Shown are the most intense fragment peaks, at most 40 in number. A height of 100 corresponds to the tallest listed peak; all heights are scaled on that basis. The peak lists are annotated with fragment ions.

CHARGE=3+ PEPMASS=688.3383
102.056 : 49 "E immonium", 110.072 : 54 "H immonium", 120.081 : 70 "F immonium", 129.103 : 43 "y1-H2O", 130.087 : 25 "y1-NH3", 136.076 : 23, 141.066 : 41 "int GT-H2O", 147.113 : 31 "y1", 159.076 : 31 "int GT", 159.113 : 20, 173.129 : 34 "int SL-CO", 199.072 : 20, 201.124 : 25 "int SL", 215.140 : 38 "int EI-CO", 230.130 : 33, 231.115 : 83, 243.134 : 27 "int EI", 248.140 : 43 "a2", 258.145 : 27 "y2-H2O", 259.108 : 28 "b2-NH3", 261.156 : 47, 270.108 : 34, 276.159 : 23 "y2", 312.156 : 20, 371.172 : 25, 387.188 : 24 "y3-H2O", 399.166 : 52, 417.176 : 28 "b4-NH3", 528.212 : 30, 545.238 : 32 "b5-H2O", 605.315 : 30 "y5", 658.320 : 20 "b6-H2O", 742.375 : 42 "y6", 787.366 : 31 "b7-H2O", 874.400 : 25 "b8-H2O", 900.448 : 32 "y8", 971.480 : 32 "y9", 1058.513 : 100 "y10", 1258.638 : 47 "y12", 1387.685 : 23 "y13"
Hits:
1. QFGTEIESLSASAHTVEEK | 99%
Monoisotopic mass: 2061.9855 Da; Error: +3.7 ppm; Explained intensity: 73%; Protein: Methyl-accepting chemotaxis protein (HMPREF9195_00228, A0AA87TFH6); Residues: 559-577; Observed mass: 2061.993 Da

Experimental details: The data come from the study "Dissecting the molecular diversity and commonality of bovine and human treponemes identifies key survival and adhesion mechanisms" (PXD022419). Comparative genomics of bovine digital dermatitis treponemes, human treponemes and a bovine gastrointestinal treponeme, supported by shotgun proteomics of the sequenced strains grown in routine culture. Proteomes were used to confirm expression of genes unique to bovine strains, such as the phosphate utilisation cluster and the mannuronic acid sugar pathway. Conditions of this sample: material: cell pellet. The proteins were cleaved with trypsin. The instrument in this experiment was Q Exactive.